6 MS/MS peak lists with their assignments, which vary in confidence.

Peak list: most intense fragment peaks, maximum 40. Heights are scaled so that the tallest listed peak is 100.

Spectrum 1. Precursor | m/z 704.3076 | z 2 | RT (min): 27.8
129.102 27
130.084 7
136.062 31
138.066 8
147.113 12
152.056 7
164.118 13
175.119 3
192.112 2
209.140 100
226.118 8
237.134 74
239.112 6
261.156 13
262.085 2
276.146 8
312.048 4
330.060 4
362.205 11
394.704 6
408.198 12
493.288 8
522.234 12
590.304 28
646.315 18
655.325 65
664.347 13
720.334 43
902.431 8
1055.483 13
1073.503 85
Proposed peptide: HVGNIS[Phospho]PTC[Carbamidomethyl]TNK
Estimated confidence: 0.99
Elemental formula: C54H91N18O22PS
Calculated monoisotopic mass: 1406.6014 Da
Mass error: -0.5 ppm
Measured neutral mass: 1406.601 Da
Identified fragments: 129.102 y1-H2O, 130.084 y1-NH3, 147.113 y1, 209.140 a2, 237.134 b2, 261.156 y2, 262.085 internal TC[Carbamidomethyl], 276.146 b3-H2O, 362.205 y3, 394.704 b8-H3PO4++, 408.198 b4, 522.234 y4, 590.304 b6-H3PO4, 655.325 parent-H3PO4++, 720.334 y6, 1073.503 y10-H3PO4

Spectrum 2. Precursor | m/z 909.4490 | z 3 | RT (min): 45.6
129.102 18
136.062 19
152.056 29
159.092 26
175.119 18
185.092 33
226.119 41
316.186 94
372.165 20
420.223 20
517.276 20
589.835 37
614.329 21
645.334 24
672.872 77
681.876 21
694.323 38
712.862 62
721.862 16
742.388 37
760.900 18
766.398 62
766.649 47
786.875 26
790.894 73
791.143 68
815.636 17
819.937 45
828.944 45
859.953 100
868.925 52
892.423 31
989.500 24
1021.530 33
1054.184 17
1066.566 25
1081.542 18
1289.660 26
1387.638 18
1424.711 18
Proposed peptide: VISHDRDS[Phospho]PPPPPPPPPPPQPQPSL
Estimated confidence: 0.55
Close rivals: VIS[Phospho]HDRDSPPPPPPPPPPPQPQPSL (prob. 0.05)
The peaks do not settle the modification site.
Measured neutral mass: 2725.325 Da
Identified fragments for the first candidate: 316.186 y3, 766.398 y7, 786.875 b14++, 892.423 b8-H3PO4, 989.500 b9-H3PO4

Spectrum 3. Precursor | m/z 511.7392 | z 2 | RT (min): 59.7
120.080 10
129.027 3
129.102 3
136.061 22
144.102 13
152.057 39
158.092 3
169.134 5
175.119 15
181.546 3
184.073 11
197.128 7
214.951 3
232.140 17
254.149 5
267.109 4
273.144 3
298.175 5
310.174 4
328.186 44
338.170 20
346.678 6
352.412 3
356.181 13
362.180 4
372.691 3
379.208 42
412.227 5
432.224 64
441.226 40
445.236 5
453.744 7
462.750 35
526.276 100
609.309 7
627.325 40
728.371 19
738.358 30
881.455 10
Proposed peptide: T[Phospho]LTTFFGR
Estimated confidence: 0.99
Elemental formula: C44H68N11O15P
Calculated monoisotopic mass: 1021.4634 Da
Mass error: +0.4 ppm
Measured neutral mass: 1021.464 Da
Identified fragments: 120.080 imm(F), 158.092 y1-NH3, 175.119 y1, 197.128 b2-H3PO4, 232.140 y2, 267.109 a2, 298.175 b3-H3PO4, 362.180 y3-NH3, 379.208 y3, 412.227 y7-H2O++, 462.750 parent-H3PO4++, 526.276 y4, 609.309 y5-H2O, 627.325 y5, 728.371 y6

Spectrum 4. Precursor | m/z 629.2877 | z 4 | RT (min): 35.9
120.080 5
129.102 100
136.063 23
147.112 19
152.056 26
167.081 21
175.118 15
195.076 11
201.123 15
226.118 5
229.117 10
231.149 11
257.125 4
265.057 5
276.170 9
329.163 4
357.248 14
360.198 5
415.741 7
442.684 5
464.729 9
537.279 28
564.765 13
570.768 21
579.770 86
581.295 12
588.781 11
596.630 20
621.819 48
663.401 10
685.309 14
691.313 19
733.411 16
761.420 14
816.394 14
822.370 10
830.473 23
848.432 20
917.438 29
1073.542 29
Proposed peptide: KFPS[Phospho]PPHSSN[Deamidated]GHSPQDTSTSPIK
Estimated confidence: 0.90
Elemental formula: C105H161N30O40P
Calculated monoisotopic mass: 2513.1224 Da
Mass error: -0.3 ppm
Measured neutral mass: 2513.122 Da
Identified fragments: 120.080 imm(F), 129.102 y1-H2O, 147.112 y1, 276.170 b2, 357.248 y3, 537.279 y10++, 733.411 y7, 822.370 y16++, 848.432 y8, 1073.542 y10

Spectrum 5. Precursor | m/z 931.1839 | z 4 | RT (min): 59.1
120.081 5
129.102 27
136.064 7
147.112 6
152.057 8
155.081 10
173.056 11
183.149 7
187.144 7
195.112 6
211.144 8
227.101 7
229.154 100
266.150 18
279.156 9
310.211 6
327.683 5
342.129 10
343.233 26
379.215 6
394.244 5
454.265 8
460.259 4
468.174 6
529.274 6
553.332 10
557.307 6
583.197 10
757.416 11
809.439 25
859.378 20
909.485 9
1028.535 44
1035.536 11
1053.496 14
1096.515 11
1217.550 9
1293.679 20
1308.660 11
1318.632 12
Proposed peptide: KTAATAAAAAAEPPAPPPPPPPEEDPEQDS[Phospho]GPEDLPL
Estimated confidence: 0.60
Measured neutral mass: 3720.706 Da
Identified fragments: 211.144 y2-H2O, 229.154 y2, 266.150 internal PPA, 342.129 internal EDP, 379.215 b9++, 557.307 internal PPAPPP, 757.416 b9, 1028.535 b12, 1293.679 b15

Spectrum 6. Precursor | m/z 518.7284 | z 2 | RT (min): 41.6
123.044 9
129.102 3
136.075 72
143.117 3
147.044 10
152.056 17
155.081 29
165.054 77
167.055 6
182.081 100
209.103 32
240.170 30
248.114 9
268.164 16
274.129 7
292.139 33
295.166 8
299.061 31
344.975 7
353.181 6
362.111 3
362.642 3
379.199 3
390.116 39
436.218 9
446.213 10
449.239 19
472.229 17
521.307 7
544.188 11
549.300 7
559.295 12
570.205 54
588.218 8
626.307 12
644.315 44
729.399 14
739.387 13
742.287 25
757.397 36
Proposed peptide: AHT[Phospho]PTPGIY
Estimated confidence: 0.99
Elemental formula: C44H66N11O16P
Calculated monoisotopic mass: 1035.4427 Da
Mass error: -0.4 ppm
Measured neutral mass: 1035.442 Da
Identified fragments: 136.075 imm(Y), 155.081 internal PG, 182.081 y1, 209.103 b2, 268.164 internal PGI, 292.139 b3-H3PO4, 295.166 y2, 353.181 internal PTPG, 362.642 b7-H2O++, 379.199 b8-H3PO4++, 390.116 b3, 449.239 y4, 570.205 b5-H2O, 588.218 b5, 644.315 b7-H3PO4, 742.287 b7, 757.397 b8-H3PO4

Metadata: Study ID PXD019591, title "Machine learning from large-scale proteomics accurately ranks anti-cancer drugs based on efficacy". The sample originates from Homo sapiens. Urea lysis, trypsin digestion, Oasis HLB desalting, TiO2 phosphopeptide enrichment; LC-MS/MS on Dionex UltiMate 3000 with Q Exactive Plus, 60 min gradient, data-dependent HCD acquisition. Digestion of the proteins employed trypsin. Acquisition was done on Q Exactive Plus.